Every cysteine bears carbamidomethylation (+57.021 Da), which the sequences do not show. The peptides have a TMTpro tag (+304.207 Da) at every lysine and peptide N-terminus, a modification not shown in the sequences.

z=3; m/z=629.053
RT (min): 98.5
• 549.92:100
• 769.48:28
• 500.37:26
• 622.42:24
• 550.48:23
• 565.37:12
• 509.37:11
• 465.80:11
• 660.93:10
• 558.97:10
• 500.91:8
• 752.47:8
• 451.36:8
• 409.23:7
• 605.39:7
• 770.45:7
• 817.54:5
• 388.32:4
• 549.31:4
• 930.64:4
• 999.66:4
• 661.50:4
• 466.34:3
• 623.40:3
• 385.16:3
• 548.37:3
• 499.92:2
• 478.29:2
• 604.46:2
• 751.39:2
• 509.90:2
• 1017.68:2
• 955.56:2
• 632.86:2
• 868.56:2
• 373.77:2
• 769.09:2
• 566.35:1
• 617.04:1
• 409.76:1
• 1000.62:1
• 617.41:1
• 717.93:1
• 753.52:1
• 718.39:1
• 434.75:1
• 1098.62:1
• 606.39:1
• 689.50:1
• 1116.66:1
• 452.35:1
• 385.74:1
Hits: {"VTLAGALSVFGNK": "99%"}
Mods: only the fixed ones | Chemical formula: C74[13C]14H147N17[15N]4O23 | Matched intensity: 79% | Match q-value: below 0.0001 | Source protein: Cytochrome (KY5_7053c, A0A291QK38) | Protein's organism: Streptomyces formicae | Measured neutral mass: 1884.137 Da | Order not fixed by the main ion series: V1-A6
Fragment assignments: {"451.36": "y1", "565.37": "y2", "622.42": "y3", "769.48": "y4", "955.56": "y6", "478.29": "y6++", "817.54": "b6", "409.23": "b6++", "930.64": "b7", "465.80": "b7++", "1017.68": "b8", "509.37": "b8++", "558.97": "b9++", "660.93": "b11++", "548.37": "y2-NH3", "604.46": "y3-H2O", "605.39": "y3-NH3", "752.47": "y4-NH3", "999.66": "b8-H2O", "500.37": "b8-H2O++", "549.92": "b9-H2O++", "452.35": "y1 M+1", "566.35": "y2 M+1", "606.39": "y3-NH3 M+1", "753.52": "y4-NH3 M+1", "770.45": "y4 M+1", "1000.62": "b8-H2O M+1"}

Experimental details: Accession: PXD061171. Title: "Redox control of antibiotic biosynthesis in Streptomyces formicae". The sample analysed here came from Streptomyces formicae. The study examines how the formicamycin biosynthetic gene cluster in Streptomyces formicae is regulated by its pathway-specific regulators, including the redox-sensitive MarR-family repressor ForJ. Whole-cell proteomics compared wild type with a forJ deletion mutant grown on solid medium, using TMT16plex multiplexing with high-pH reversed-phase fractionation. Sample conditions: material: whole-cell biomass; medium: SFM agar; time: 5 days growth. The digestion used trypsin. MS2 spectra: CID, acquired on Orbitrap Eclipse. Fragment masses are of low resolution, good to about 0.5 m/z.